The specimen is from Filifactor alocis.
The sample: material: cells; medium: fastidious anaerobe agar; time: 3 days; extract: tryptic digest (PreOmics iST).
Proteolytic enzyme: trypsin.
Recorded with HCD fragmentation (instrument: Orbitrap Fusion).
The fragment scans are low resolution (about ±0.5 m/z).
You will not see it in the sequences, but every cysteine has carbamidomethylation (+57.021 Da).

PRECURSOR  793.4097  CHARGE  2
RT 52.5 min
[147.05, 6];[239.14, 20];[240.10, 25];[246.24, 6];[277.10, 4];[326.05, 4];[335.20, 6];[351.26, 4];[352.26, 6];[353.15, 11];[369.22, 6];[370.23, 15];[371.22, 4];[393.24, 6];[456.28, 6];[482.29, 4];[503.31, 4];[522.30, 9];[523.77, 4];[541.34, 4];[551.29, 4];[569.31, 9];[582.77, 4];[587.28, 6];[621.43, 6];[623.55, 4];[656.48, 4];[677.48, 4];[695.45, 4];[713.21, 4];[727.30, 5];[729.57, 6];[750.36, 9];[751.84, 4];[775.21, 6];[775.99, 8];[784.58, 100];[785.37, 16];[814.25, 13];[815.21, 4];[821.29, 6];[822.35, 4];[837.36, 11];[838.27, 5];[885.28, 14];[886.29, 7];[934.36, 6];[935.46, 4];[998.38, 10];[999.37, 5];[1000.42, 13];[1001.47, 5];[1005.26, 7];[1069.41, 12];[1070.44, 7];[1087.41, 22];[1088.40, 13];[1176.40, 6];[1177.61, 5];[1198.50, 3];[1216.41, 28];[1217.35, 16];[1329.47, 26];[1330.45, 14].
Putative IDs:
- QKIESYSEVEFVK (0.99)
Mods: none
Chemical formula: C72H112N16O24
Monoisotopic mass: 1584.8035 Da
Share of listed intensity explained: 66%
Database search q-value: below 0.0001
Species: Filifactor alocis
Order not fixed by the main ion series: Q1-K2
Assigned peaks:
147.05: y1
246.24: y2
393.24: y3
522.30: y4
621.43: y5
750.36: y6
837.36: y7
1000.42: y8
1087.41: y9
1216.41: y10
1329.47: y11
370.23: b3
1069.41: y9-H2O
1198.50: y10-H2O
239.14: b2-H2O
240.10: b2-NH3
352.26: b3-H2O
353.15: b3-NH3
482.29: b4-NH3
569.31: b5-NH3
1176.40: b10-NH3
784.58: p-H2O(2+)
371.22: b3+i
838.27: y7+i
1001.47: y8+i
1088.40: y9+i
1217.35: y10+i
1330.45: y11+i